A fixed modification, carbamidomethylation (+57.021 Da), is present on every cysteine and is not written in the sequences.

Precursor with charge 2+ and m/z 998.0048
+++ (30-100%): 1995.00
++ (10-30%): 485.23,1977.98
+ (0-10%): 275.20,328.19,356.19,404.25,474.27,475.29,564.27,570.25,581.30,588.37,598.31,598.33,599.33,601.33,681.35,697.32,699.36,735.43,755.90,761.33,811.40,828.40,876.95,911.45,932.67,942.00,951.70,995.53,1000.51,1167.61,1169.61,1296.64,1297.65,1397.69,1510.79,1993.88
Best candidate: NQLEITETAMEFLAEKK, near certain, 99%
PTMs: none
Formula: C87H143N21O30S
Theoretical neutral mass: 1994.0030 Da
Error: -4.0 ppm
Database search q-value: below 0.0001
Precursor neutral mass: 1993.995 Da
Order taken from the database: N1-Q2, T8-A9, M10-E11
Peak identities:
275.20 → y2
404.25 → y3
475.29 → y4
588.37 → y5
735.43 → y6
995.53 → y8
1167.61 → y10
1296.64 → y11
1397.69 → y12
1510.79 → y13
755.90 → y13²⁺
876.95 → y15²⁺
356.19 → b3
485.23 → b4
598.33 → b5
699.36 → b6
828.40 → b7
1000.51 → b9
811.40 → y14-H2O²⁺
581.30 → b5-NH3
681.35 → b6-H2O
911.45 → b8-H2O
328.19 → a3
1995.00 → p
1297.65 → y11 M+1

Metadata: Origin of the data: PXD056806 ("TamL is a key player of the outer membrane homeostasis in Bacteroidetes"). The biological source of the sample is Flavobacterium johnsoniae. Experimental condition: medium: CYE medium. Digestion enzyme: trypsin. Instrument = timsTOF Pro.